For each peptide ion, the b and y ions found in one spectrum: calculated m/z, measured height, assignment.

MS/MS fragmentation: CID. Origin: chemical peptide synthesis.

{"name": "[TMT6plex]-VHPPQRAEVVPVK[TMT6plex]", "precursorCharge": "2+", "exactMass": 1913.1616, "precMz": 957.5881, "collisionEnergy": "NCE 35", "data": [[329.239,10.0,"b1+"],[376.276,25.0,"y1+"],[466.298,27.0,"b2+"],[475.344,4.0,"y2+"],[563.350,2.0,"b3+"],[563.861,2.0,"y8++"],[572.397,92.0,"y3+"],[622.359,3.0,"b9++"],[671.465,20.0,"y4+"],[676.417,1.0,"y10++"],[720.420,6.0,"b11++"],[724.943,46.0,"y11++"],[769.954,7.0,"b12++"],[770.534,15.0,"y5+"],[788.462,1.0,"b5+"],[793.472,47.0,"y12++"],[899.576,5.0,"y6+"],[944.563,3.0,"b6+"],[970.613,4.0,"y7+"],[1015.600,2.0,"b7+"],[1126.715,2.0,"y8+"],[1144.642,14.0,"b8+"],[1243.711,14.0,"b9+"],[1254.773,1.0,"y9+"],[1342.779,100.0,"b10+"],[1351.826,6.0,"y10+"],[1448.879,59.0,"y11+"],[1538.901,20.0,"b12+"],[1585.938,17.0,"y12+"]]}

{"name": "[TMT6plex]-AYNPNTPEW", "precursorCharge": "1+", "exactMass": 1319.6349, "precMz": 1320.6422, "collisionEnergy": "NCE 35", "data": [[431.193,3.0,"y3+"],[464.271,11.0,"b2+"],[532.240,2.0,"y4+"],[578.314,50.0,"b3+"],[675.366,7.0,"b4+"],[743.336,13.0,"y6+"],[789.409,33.0,"b5+"],[857.379,6.0,"y7+"],[890.457,100.0,"b6+"],[987.510,2.0,"b7+"],[1020.442,3.0,"y8+"],[1116.552,56.0,"b8+"]]}

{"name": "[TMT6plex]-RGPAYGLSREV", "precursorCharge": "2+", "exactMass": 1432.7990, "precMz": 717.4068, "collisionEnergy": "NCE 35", "data": [[386.271,16.0,"b1+"],[387.727,2.0,"b5++"],[403.230,2.0,"y3+"],[416.237,2.0,"b6++"],[443.293,2.0,"b2+"],[472.779,3.0,"b7++"],[490.262,2.0,"y4+"],[516.295,3.0,"b8++"],[594.346,29.0,"b9++"],[603.346,14.0,"y5+"],[611.383,3.0,"b4+"],[658.867,100.0,"b10++"],[660.367,35.0,"y6+"],[774.446,3.0,"b5+"],[823.431,2.0,"y7+"],[831.467,2.0,"b6+"],[944.552,4.0,"b7+"],[991.521,10.0,"y9+"],[1031.583,5.0,"b8+"],[1048.542,41.0,"y10+"],[1187.685,1.0,"b9+"]]}

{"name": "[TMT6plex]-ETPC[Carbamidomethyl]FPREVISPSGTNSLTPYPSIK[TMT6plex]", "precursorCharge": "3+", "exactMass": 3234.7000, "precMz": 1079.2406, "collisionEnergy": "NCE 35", "data": [[337.226,1.0,"y4++"],[359.213,7.0,"b1+"],[376.276,13.0,"y1+"],[460.260,9.0,"b2+"],[467.284,2.0,"y6++"],[489.360,5.0,"y2+"],[517.808,1.0,"y7++"],[559.287,2.0,"b7++"],[576.392,4.0,"y3+"],[623.808,3.0,"b8++"],[673.445,63.0,"y4+"],[674.887,17.0,"y10++"],[717.344,3.0,"b4+"],[729.884,6.0,"b10++"],[773.400,5.0,"b11++"],[821.927,1.0,"b12++"],[836.508,11.0,"y5+"],[864.412,8.0,"b5+"],[865.443,5.0,"b13++"],[889.480,3.0,"y15++"],[893.953,2.0,"b14++"],[933.561,97.0,"y6+"],[944.477,6.0,"b15++"],[946.022,2.0,"y16++"],[961.465,2.0,"b6+"],[995.557,2.0,"y17++"],[1001.499,19.0,"b16++"],[1034.608,28.0,"y7+"],[1045.015,31.0,"b17++"],[1060.078,5.0,"y18++"],[1101.557,38.0,"b18++"],[1117.566,1.0,"b7+"],[1138.128,5.0,"y19++"],[1147.692,5.0,"y8+"],[1152.081,100.0,"b19++"],[1186.655,11.0,"y20++"],[1200.607,4.0,"b20++"],[1234.724,4.0,"y9+"],[1246.609,1.0,"b8+"],[1260.189,4.0,"y21++"],[1282.139,34.0,"b21++"],[1330.665,2.0,"b22++"],[1340.204,1.0,"y22++"],[1345.677,3.0,"b9+"],[1348.767,3.0,"y10+"],[1374.181,7.0,"b23++"],[1388.731,32.0,"y23++"],[1430.723,17.0,"b24++"],[1439.255,17.0,"y24++"],[1458.761,10.0,"b10+"],[1506.837,2.0,"y12+"],[1545.793,8.0,"b11+"],[1690.921,3.0,"y14+"],[1729.878,1.0,"b13+"],[1777.953,3.0,"y15+"]]}

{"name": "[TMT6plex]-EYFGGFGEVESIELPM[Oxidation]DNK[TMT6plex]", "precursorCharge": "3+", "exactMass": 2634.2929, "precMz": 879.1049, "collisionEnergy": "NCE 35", "data": [[359.213,2.0,"b1+"],[376.276,11.0,"y1+"],[376.694,5.0,"y4++"],[425.221,23.0,"y5++"],[481.763,13.0,"y6++"],[490.319,5.0,"y2+"],[522.276,2.0,"b2+"],[546.284,3.0,"y7++"],[602.826,2.0,"y8++"],[605.346,6.0,"y3+"],[646.342,1.0,"y9++"],[669.345,5.0,"b3+"],[726.366,4.0,"b4+"],[752.381,3.0,"y4+"],[760.397,1.0,"y11++"],[783.387,6.0,"b5+"],[824.919,2.0,"y12++"],[849.434,100.0,"y5+"],[853.429,11.0,"y13++"],[930.456,10.0,"b6+"],[955.474,2.0,"y15++"],[962.518,21.0,"y6+"],[983.985,1.0,"y16++"],[987.477,3.0,"b7+"],[1091.560,22.0,"y7+"],[1116.520,13.0,"b8+"],[1204.645,3.0,"y8+"],[1215.588,11.0,"b9+"],[1344.631,13.0,"b10+"],[1431.663,2.0,"b11+"],[1544.747,2.0,"b12+"],[1673.790,5.0,"b13+"],[1786.874,7.0,"b14+"]]}